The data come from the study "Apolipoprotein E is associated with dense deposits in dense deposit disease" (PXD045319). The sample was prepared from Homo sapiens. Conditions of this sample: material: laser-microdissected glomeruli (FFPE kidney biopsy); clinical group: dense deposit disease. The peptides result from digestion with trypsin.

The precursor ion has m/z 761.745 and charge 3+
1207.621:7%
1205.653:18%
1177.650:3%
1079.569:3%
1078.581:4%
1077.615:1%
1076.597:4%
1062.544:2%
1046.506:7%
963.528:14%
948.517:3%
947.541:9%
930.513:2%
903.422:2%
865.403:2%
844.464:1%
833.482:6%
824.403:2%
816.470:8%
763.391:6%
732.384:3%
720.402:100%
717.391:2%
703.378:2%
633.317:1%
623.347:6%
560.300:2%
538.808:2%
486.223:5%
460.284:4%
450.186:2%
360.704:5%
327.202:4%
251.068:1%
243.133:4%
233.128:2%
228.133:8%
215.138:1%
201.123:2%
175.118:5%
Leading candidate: AK[+27.9949]VFKDVFLEMNIPYSVVR [85%]
Formula: C107H167N25O28S
Theoretical neutral mass: 2282.2133 Da
Explained intensity: 76%
Cleavages seen: 12 of 18
Protein match: Complement C5 (C5, P01031)
Residues: 817-835
Species: Homo sapiens
Order not shown by the fragments: A1-K2, F4-D6, M11-N12, S16-V18
Fragment matches:
1207.621:7% = y10
1205.653:18% = b10
1177.650:3% = unassigned
1079.569:3% = unassigned
1078.581:4% = y9
1077.615:1% = unassigned
1076.597:4% = unassigned
1062.544:2% = unassigned
1046.506:7% = unassigned
963.528:14% = b8
948.517:3% = unassigned
947.541:9% = unassigned
930.513:2% = y8-NH3
903.422:2% = unassigned
865.403:2% = unassigned
844.464:1% = unassigned
833.482:6% = y7
824.403:2% = unassigned
816.470:8% = b7
763.391:6% = unassigned
732.384:3% = unassigned
720.402:100% = y6
717.391:2% = b6
703.378:2% = y6-NH3
633.317:1% = unassigned
623.347:6% = y5
560.300:2% = unassigned
538.808:2% = b9^2
486.223:5% = unassigned
460.284:4% = y4
450.186:2% = unassigned
360.704:5% = y6^2
327.202:4% = b3
251.068:1% = unassigned
243.133:4% = int. LE
233.128:2% = unassigned
228.133:8% = b2
215.138:1% = int. LE-CO
201.123:2% = unassigned
175.118:5% = y1